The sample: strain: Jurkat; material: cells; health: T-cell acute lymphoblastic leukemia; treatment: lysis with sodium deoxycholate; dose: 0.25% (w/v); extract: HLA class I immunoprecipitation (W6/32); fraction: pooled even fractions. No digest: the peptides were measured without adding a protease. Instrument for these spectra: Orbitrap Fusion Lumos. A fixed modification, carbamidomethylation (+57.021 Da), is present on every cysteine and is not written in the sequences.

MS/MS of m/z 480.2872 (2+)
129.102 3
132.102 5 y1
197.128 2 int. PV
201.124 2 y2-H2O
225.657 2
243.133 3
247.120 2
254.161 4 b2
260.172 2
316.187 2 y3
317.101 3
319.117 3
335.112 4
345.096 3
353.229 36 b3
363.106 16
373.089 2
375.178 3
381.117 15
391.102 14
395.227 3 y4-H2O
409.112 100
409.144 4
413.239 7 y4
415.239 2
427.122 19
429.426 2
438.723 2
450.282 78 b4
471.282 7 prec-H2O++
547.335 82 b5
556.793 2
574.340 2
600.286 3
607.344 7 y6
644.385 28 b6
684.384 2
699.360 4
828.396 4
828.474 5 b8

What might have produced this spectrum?
RPVPPPPSL
Reliability: firm
Could also be: -

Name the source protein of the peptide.
Uracil-DNA glycosylase (UNG, P13051), residues 171 to 179.

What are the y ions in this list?
y1, y3, y4 and y6.